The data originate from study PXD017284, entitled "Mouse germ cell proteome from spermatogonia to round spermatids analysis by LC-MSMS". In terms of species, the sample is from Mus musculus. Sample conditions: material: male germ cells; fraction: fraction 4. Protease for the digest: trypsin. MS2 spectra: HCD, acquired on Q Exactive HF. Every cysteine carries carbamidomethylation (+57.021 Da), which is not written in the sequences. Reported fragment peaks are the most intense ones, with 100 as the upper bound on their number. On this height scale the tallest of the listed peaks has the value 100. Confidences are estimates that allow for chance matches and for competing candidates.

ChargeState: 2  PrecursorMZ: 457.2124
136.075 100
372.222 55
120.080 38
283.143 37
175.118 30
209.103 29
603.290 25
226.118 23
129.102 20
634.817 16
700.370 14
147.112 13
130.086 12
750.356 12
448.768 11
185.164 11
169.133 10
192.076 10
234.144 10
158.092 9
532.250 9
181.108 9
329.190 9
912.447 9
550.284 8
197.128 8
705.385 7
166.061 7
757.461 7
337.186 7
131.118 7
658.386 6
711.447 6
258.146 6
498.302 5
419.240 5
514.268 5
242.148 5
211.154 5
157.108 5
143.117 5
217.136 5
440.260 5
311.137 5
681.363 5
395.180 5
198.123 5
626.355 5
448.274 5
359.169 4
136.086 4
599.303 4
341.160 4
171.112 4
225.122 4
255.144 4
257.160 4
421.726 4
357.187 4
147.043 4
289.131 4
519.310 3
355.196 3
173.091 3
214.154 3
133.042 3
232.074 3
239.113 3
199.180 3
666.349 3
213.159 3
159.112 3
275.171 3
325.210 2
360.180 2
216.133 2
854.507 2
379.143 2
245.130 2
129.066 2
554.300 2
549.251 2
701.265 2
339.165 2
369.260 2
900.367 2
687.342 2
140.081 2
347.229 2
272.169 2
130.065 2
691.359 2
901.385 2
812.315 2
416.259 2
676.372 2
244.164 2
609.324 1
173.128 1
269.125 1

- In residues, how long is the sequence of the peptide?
  Its length is 7 residues.

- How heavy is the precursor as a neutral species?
  912.410 Da [(m/z − 1.00728) × 2].

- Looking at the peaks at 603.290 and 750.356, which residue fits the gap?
  The observed gap, 147.066, agrees with the residue mass of phenylalanine (F), 147.068.

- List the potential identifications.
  {"YFACPQK": 0.99}

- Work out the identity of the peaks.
    120.080 Imm-F
  129.102 y1-H2O+
  130.086 y1-NH3+
  133.042 Imm-C(cam)
  136.075 Imm-Y
  147.112 y1+
  257.160 y2-H2O+
  258.146 y2-NH3+
  275.171 y2+
  283.143 a2+
  311.137 b2+
  355.196 y3-NH3+
  372.222 y3+
  379.143 FAC internal
  532.250 y4+
  603.290 y5+
  750.356 y6+
Another precursor seems to contribute: VAERPQHMLMR [z=3] - b2+ 171.112, y1+ 175.118, y3+ 419.240, y4+ 550.284, b6+ 681.363, y5+ 687.342, y7+ 912.447